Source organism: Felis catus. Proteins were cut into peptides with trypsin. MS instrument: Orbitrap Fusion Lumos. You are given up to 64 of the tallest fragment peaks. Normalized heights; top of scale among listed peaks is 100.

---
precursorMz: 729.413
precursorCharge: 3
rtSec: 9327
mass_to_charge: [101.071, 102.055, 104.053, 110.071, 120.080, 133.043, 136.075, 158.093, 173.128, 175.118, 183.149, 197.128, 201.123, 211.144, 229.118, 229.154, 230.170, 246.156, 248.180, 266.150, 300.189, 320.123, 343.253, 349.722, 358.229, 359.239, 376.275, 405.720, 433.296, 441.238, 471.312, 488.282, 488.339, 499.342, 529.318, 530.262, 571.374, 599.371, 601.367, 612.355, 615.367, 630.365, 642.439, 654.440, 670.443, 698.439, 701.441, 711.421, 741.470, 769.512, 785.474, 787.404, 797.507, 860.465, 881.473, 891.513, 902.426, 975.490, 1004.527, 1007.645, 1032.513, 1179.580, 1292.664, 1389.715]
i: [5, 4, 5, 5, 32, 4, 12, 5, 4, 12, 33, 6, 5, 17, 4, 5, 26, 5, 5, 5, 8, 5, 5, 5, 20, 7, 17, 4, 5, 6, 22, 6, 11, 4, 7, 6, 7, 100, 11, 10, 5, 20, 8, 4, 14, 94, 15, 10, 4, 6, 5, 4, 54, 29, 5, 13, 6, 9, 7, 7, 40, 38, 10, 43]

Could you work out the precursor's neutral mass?
Using (m/z − 1.00728) × 3, the mass is 2185.217 Da.

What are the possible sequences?
- [TMT6plex]-QLQVVPLFGDMQIELAR | 0.99

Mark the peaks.
599.37 (b3), 698.44 (b4), 797.51 (b5), 1389.72 (y12), 1032.51 (y9), 1179.58 (y10), 183.15 (internal PL-CO), 120.08 (imm F), 860.47 (y7), 230.17 (tag ion), 471.31 (b2), 358.23 (b1), 211.14 (internal PL), 670.44 (a4), 175.12 (y1), 601.37 (y5), 1292.66 (y11), 975.49 (y8), 1007.65 (b7), 359.24 (y3), 571.37 (a3), 530.26 (internal PLFGD), 197.13 (internal VP), 488.28 (y4), 769.51 (a5), 101.07 (imm Q), 320.12 (internal FGD), 158.09 (y1-NH3), 246.16 (y2), 104.05 (imm M), 102.06 (imm E)

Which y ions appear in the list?
y1, y2, y3, y4, y5, y7, y8, y9, y10, y11 and y12.